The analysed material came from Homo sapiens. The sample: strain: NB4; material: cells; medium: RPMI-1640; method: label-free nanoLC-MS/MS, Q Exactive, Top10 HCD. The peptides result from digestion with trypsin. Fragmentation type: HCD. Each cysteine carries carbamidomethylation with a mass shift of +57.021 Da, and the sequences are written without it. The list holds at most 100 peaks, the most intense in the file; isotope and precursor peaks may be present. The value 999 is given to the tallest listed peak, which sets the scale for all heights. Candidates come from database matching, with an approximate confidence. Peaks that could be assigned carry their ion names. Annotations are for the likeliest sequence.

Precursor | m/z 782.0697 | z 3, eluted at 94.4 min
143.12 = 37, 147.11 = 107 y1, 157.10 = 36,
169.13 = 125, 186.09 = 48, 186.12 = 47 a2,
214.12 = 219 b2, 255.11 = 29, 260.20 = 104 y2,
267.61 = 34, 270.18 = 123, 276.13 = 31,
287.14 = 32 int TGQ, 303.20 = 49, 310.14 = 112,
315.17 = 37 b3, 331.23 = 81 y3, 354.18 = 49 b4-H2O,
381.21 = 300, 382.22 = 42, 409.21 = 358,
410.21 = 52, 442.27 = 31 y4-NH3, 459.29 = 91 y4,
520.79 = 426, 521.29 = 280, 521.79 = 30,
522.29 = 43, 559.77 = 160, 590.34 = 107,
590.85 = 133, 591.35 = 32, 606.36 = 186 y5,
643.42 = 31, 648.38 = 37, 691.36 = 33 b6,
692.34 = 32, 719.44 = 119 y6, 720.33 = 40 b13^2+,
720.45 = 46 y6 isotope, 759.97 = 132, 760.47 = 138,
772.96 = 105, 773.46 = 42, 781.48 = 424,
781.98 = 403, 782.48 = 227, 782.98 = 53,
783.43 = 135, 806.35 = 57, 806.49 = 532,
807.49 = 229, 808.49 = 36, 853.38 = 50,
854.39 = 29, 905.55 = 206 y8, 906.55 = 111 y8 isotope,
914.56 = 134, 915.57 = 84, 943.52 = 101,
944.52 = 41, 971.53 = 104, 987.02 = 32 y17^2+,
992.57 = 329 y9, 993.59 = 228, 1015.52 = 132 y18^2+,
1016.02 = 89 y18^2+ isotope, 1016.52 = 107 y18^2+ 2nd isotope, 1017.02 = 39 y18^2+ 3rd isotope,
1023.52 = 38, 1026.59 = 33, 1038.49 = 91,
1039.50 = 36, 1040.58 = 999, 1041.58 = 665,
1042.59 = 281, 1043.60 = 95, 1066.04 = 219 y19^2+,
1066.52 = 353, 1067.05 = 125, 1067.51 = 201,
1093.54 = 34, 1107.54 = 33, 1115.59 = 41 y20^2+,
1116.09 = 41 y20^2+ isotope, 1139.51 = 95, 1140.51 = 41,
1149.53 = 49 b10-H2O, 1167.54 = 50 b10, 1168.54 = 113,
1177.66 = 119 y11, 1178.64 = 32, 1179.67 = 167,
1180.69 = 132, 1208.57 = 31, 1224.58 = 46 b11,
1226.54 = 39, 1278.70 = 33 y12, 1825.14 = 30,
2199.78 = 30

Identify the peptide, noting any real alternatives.
  [Carbamyl]-AVTGYRDPYTGQSVSLFQALK (firm, 99%)

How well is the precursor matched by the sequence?
Calculation gives m/z 782.0692, hence an error of +0.6 ppm.

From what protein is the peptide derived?
Plectin (PLEC, Q15149), residues 3238 to 3258.